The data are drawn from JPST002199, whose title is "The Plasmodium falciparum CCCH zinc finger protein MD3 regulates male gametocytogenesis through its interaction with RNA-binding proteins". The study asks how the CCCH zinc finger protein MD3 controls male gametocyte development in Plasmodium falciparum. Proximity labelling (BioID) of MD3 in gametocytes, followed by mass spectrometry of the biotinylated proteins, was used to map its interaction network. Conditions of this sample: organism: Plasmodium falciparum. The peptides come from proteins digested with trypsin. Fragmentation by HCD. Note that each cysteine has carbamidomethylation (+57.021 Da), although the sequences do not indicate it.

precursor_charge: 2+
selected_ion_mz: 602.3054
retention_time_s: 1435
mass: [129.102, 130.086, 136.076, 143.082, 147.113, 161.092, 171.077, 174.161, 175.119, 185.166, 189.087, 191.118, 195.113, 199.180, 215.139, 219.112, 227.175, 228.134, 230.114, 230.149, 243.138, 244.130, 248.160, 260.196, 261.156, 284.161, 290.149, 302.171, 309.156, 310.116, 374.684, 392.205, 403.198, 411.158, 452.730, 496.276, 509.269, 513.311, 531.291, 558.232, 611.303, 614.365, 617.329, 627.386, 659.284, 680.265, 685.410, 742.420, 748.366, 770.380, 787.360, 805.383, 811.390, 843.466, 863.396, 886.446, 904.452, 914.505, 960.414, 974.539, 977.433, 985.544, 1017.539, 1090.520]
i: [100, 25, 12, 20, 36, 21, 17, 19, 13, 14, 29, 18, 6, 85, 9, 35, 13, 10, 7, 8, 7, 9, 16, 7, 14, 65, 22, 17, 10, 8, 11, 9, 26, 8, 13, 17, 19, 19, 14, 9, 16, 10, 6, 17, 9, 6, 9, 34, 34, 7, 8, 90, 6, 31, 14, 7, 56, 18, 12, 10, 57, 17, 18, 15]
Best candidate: IINDMNNELK [near certain]
Formula: C50H86N14O18S | Calculated mass: 1202.5965 Da | Precursor error: -0.2 ppm | Bonds covered: 7 of 9 | Precursor neutral mass: 1202.596 Da
Annotated peaks: 129.102 [y1-H2O]; 199.180 [a2]; 977.433 [y8]; 147.113 [y1]; 748.366 [y6]; 130.086 [y1-NH3]; 1090.520 [y9]; 863.396 [y7]; 227.175 [b2]; 960.414 [y8-NH3]; 374.684 [y6++]; 260.196 [y2]; 617.329 [y5]